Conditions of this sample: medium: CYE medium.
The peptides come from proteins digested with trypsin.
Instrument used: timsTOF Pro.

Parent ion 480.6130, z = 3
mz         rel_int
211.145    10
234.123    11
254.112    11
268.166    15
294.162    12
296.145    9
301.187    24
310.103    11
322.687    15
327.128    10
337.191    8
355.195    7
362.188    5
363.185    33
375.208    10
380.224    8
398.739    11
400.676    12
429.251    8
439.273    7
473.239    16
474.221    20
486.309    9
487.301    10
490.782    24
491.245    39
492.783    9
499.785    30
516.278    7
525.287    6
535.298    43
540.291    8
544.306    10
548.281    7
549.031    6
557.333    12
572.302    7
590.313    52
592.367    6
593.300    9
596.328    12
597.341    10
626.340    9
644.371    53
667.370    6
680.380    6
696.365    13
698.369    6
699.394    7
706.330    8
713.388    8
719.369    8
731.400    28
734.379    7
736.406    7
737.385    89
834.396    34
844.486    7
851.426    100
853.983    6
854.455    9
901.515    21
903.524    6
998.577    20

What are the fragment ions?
{"301.187": "y3 +PGK", "486.309": "y5 +GK", "557.333": "y6 +A", "644.371": "y7 +S", "322.687": "y7²⁺", "731.400": "y8 +S", "844.486": "y9 +L", "901.515": "y10 +G", "998.577": "y11 +P", "499.785": "y11²⁺", "535.298": "y12²⁺ +A", "713.388": "y8-H2O", "490.782": "y11-H2O²⁺", "268.166": "int PGL", "355.195": "int PGLS"}

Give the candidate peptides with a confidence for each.
IVASAPGLSSAGKPGK
Estimated probability: 99%
Could also be: none close

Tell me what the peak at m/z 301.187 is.
m/z: 301.187 | Ion: y3 | Description: the last 3 residues (PGK), charge 1+